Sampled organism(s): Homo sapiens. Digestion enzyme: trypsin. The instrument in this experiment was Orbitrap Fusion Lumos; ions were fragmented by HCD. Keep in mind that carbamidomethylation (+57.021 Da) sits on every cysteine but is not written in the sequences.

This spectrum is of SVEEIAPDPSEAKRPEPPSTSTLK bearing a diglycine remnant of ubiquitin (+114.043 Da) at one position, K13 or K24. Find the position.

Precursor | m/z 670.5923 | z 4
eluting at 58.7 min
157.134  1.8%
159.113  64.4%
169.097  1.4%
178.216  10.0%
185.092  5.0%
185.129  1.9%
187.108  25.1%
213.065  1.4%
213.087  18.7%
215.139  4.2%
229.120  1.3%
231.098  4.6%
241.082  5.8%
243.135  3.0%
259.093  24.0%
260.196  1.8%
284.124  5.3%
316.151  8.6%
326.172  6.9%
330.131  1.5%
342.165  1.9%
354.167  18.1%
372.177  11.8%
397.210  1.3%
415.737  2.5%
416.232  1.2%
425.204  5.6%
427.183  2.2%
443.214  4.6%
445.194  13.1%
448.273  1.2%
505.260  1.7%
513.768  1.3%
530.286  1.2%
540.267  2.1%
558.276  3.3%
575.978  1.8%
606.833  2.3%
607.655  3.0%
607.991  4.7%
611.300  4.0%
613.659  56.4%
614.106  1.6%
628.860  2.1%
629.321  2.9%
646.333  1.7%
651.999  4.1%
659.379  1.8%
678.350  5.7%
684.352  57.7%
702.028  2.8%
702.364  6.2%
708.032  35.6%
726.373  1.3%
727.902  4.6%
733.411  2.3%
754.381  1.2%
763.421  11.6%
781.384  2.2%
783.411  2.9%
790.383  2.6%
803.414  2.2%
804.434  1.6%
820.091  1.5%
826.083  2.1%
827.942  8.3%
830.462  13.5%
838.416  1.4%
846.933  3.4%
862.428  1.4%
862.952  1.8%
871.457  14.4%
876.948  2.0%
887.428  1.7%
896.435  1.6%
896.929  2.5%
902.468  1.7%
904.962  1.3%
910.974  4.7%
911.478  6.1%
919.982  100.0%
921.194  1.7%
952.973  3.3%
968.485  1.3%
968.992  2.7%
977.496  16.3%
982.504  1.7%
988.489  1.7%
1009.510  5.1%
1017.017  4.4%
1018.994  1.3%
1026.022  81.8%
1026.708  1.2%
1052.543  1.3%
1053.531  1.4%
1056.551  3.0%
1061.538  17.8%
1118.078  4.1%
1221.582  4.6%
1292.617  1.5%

The answer is K13, corresponding to SVEEIAPDPSEAK[GG]RPEPPSTSTLK. Fits K13, not K24: y8²⁺ at 415.737, y8 at 830.462 and y10 at 1056.551.

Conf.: 99%
Fragment assignments:
157.134  internal-IA-CO
159.113  a2
169.097  b2-H2O
185.092  internal-PS
185.129  internal-IA
187.108  b2
213.087  internal-PD
215.139  internal-TL
229.120  internal-VE
231.098  internal-EE-CO
241.082  internal-EE-H2O
243.135  internal-EI
259.093  internal-EE
260.196  y2
284.124  internal-APD
316.151  b3
354.167  internal-EEI-H2O
372.177  internal-EEI
397.210  internal-IAPD
415.737  y8²⁺
427.183  b4-H2O
443.214  internal-EEIA
445.194  b4
448.273  y4
530.286  a5
540.267  b5-H2O
558.276  b5
606.833  y11²⁺
611.300  b6-H2O
613.659  y16³⁺
629.321  b6
651.999  y17³⁺
684.352  y18³⁺
708.032  y19³⁺
726.373  b7
727.902  y12²⁺
733.411  y7
763.421  y13²⁺
783.411  internal-PSEAK[GG]R
827.942  y14²⁺
830.462  y8
862.952  y15-NH3²⁺
871.457  y15²⁺
910.974  y16-H2O²⁺
911.478  y16-NH3²⁺
919.982  y16²⁺
968.485  y17-H2O²⁺
968.992  y17-NH3²⁺
977.496  y17²⁺
1017.017  y18-H2O²⁺
1026.022  y18²⁺
1052.543  y19-H2O²⁺
1056.551  y10
1061.538  y19²⁺
1118.078  y20²⁺